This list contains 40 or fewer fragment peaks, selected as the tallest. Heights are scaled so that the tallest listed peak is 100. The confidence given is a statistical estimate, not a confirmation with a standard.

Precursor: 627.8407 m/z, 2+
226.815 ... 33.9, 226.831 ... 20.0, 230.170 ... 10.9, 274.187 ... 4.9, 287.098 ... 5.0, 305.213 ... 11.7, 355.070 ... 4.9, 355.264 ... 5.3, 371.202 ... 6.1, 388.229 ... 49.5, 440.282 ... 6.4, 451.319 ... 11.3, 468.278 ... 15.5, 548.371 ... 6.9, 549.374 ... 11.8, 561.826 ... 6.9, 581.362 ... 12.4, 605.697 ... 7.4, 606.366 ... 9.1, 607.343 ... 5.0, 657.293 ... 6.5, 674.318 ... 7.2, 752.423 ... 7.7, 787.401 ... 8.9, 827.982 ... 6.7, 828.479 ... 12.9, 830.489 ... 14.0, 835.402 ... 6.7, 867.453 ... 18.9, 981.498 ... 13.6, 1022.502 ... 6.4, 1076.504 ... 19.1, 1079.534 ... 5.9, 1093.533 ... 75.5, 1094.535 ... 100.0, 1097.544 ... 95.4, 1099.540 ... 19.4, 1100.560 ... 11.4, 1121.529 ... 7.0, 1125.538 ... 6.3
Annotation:
- 274.187: y2 +VR
- 388.229: y3 +N
- 674.318: y6 +NGD
- 787.401: y7 +L
- 468.278: b1 +[TMTpro]-Y
- 581.362: b2 +L
- 752.423: b4 +NG
- 867.453: b5 +D
- 981.498: b6 +N
- 371.202: y3-NH3
- 657.293: y6-NH3
- 440.282: a1
- 287.098: NGD internal
- 305.213: tag ion
Matches:
1) [TMTpro]-YLNGDNVR, high
Modifications: a TMTpro tag on the N-terminus
Molecular formula: C48[13C]7H88N14[15N]2O17
Calculated mass: 1253.6689 Da
Precursor neutral mass: 1253.667 Da
Order taken from the database: N3-G4, V7-R8

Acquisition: Digestion: trypsin. The instrument in this experiment was Orbitrap Fusion Lumos.